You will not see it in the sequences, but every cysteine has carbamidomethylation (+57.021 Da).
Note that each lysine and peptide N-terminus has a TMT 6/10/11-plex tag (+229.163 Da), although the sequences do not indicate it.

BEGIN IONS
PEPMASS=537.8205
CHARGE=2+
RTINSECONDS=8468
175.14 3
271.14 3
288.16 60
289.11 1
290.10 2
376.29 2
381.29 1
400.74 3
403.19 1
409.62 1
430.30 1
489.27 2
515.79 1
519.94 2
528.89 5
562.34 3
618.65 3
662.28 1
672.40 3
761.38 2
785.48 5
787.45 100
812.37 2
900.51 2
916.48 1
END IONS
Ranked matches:
- SILEDLR (prob. 0.75)
- SIIEDLR (prob. 0.10)
These differ only by I and L, which have the same mass.
Observed mass: 1073.626 Da
What each peak is for the leading candidate:
| m/z | ion |
|---|---|
| 175.14 | y1 |
| 271.14 | y2-17 |
| 288.16 | y2 |
| 403.19 | y3 |
| 430.30 | b2 |
| 528.89 | precursor-18^2 |
| 672.40 | b4 |
| 787.45 | b5 |
| 900.51 | b6 |

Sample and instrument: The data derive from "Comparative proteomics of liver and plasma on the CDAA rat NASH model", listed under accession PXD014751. This sample is of Rattus norvegicus origin. Liver homogenised, or plasma depleted of six abundant proteins; SDS denaturation, TCEP/iodoacetamide, acetone precipitation, trypsin/LysC digest, TMT labelling, high-pH reversed-phase fractionation into 8 fractions; nanoLC C18 75 cm, Orbitrap Fusion Lumos SPS-MS3. Recorded for this sample: strain: Han Wistar (RjHan:WI); time: 12 weeks on diet; diet: CDAA and CSAA animals mixed in one TMT plex. For digestion, trypsin was used. Fragmentation: CID; instrument: Orbitrap Fusion Lumos. Low-resolution MS/MS; allow 0.5 m/z on fragment masses.